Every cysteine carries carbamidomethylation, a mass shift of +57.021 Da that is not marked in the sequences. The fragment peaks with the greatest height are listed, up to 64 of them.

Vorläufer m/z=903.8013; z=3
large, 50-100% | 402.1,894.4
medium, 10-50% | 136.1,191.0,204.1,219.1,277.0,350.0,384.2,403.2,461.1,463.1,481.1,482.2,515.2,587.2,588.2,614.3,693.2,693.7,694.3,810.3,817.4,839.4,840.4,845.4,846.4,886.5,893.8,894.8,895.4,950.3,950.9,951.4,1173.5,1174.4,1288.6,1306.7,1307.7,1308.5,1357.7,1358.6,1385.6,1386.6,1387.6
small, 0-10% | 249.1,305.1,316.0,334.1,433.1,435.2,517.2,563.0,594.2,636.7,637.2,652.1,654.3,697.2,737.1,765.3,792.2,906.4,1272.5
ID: AFEGEYILPGPGGDPIRNPDVLPTGK
Certainty: firm, 99%
Other contenders: none in contention
Modified residues: none
Molecular formula: C123H189N31O38
Calculated monoisotopic mass: 2708.3810 Da
Mass error: +0.4 ppm
Intensity explained: 47%
Bonds covered: 12 of 25
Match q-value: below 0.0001
Precursor neutral mass: 2708.382 Da
Residues whose order the peaks leave open: A1-F2, E3-Y6, P11-D14, P15-D20, G25-K26
Peak labels: 136.1 -> Imm-Y; 191.0 -> a2; 204.1 -> y2; 219.1 -> b2; 305.1 -> y3; 384.2 -> y4-18; 402.1 -> y4; 403.2 -> y4 M+1; 515.2 -> y5; 614.3 -> y6; 693.2 -> b14-18^2+; 697.2 -> b6; 792.2 -> b7-18; 810.3 -> b7; 817.4 -> y16^2+; 845.4 -> y17^2+; 894.4 -> y18^2+; 950.3 -> y19^2+; 1288.6 -> b13 or y12-18; 1306.7 -> y12; 1307.7 -> y12 M+1; 1385.6 -> b14-18; 1386.6 -> b14-18 M+1

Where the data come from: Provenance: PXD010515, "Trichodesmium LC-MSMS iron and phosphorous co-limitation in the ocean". This sample is of Trichodesmium erythraeum IMS101 origin. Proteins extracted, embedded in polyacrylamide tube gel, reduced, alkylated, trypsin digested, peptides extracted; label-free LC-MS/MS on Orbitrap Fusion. Sample details: strain: IMS101. The enzyme used for digestion was trypsin. The peptides were measured on Orbitrap Fusion. Expect fragment mass errors of up to 0.5 m/z.